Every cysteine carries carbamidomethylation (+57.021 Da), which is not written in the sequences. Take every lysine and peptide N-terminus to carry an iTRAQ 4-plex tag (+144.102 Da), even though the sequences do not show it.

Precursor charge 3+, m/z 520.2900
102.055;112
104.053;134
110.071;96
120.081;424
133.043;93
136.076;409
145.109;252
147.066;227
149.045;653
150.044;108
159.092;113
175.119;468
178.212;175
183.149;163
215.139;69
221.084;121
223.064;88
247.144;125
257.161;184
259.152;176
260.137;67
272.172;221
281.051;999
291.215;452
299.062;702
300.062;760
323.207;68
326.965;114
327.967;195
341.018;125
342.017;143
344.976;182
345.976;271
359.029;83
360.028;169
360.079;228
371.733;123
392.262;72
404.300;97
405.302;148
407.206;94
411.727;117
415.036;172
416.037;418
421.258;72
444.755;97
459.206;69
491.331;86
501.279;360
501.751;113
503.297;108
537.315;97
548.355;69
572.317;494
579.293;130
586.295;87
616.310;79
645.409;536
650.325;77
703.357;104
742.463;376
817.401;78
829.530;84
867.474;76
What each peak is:
175.119: y1
548.355: y4
645.409: y5
323.207: y5^2
742.463: y6
371.733: y6^2
259.152: b1
501.279: b3
572.317: b4
703.357: b5
817.401: b6
102.055: E immonium
104.053: M immonium
120.081: F immonium
145.109: tag ion
Leading candidate: NLEAMNPPLFLR (secure, 99%)
Modified residues: only the fixed ones | Theoretical neutral mass: 1557.8459 Da | Precursor error: +1.4 ppm | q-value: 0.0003 | Source protein: Ubiquitin conjugation factor E4 (Ube4a, G3X9Y5) | Location: 794-805 | Organism: Mus musculus

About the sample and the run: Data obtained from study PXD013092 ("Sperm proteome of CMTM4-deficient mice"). Sample from Mus musculus. Recorded for this sample: material: sperm; itraq mix: Cmtm4 knockout and wild type. Digestion enzyme: trypsin. For these measurements the instrument was Q Exactive.